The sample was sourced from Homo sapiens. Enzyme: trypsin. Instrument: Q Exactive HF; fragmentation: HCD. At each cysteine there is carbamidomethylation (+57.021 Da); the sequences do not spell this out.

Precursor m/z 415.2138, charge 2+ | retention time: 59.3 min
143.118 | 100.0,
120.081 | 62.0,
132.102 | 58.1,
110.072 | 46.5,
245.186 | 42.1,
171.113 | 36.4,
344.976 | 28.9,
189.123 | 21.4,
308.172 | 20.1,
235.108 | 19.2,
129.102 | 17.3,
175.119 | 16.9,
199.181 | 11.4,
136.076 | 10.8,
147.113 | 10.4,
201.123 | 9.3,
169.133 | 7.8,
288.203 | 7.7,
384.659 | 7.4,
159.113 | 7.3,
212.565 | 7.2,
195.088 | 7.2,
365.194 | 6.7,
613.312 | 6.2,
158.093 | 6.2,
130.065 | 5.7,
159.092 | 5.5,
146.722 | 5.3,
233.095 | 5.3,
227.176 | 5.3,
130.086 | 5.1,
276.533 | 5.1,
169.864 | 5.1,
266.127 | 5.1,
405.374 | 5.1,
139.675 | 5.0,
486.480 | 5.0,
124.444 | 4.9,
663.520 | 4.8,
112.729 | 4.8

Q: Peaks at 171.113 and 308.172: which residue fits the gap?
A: Gap: 137.059 | Match: histidine (H) | Residue mass: 137.059

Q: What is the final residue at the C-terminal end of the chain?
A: That is leucine or isoleucine (L/I).

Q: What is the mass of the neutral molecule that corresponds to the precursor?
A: The m/z less the proton mass (1.00728), all multiplied by 2, is 828.413 Da.

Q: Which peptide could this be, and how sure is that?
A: GLHGEFGL
Probability correct: 95%
Competing matches: -

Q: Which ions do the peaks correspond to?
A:
ion	m/z
y1	132.102
y2	189.123
b2	171.113
b3	308.172
b4	365.194
a2	143.118
int. HG	195.088
imm(H)	110.072
imm(F)	120.081